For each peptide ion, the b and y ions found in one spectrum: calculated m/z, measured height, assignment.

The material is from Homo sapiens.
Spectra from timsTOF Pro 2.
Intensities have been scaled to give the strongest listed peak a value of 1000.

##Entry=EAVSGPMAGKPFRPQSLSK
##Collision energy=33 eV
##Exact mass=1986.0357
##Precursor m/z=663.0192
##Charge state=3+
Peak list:
201.0870/593 [b2], 347.2289/123 [y3], 530.3009/296 [y9(2+)], 594.3484/407 [y10(2+)], 622.8591/136 [y11(2+)], 658.3777/321 [y12(2+)], 659.3723/333 [y6], 772.4243/1000 [y14(2+)], 800.9351/679 [y15(2+)], 815.4734/358 [y7]
844.4510/309 [y16(2+)], 893.9853/852 [y17(2+)], 1059.5946/123 [y9], 1244.7109/123 [y11]

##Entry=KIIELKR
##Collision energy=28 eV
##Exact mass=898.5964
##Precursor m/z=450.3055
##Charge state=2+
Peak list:
242.1863/227 [b2], 416.2980/326 [y3], 484.3130/193 [b4], 545.3406/295 [y4], 597.3970/136 [b5], 658.4246/1000 [y5], 771.5087/739 [y6]

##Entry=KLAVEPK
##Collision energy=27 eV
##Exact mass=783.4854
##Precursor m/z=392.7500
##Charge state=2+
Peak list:
242.1863/687 [b2], 244.1656/1000 [y2], 313.2234/410 [b3], 373.2082/855 [y3], 412.2918/313 [b4], 472.2766/639 [y4], 541.3344/650 [b5], 543.3137/868 [y5], 638.3872/590 [b6], 656.3978/976 [y6]

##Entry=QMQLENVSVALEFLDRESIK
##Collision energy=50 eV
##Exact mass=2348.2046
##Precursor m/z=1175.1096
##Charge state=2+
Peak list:
388.1649/177 [b3], 476.2715/1000 [y4], 630.2916/147 [b5], 632.3726/618 [y5], 747.3995/412 [y6], 1136.5946/721 [y9], 1320.7158/191 [y11], 1419.7842/162 [y12], 1506.8163/368 [y13]

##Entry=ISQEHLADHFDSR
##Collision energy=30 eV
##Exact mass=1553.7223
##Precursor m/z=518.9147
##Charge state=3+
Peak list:
262.1510/1000 [y2], 298.1454/145 [b5(2+)], 331.1562/368 [y5(2+)], 377.1779/645 [y3], 424.1883/434 [y7(2+)], 458.2245/671 [b4], 480.7303/684 [y8(2+)], 524.2463/710 [y4], 549.2598/592 [y9(2+)], 595.2834/355 [b5]
661.3052/684 [y5], 677.8104/145 [y11(2+)], 776.3322/605 [y6], 847.3693/671 [y7], 894.4316/145 [b8], 960.4534/132 [y8], 1097.5123/421 [y9]

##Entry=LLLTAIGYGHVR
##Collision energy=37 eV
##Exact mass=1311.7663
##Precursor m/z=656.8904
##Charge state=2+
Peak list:
411.2463/113 [y3], 468.2677/374 [y4], 512.3442/652 [b5], 631.3311/409 [y5], 688.3525/609 [y6], 801.4366/1000 [y7], 872.4737/687 [y8], 973.5214/609 [y9], 1086.6055/783 [y10]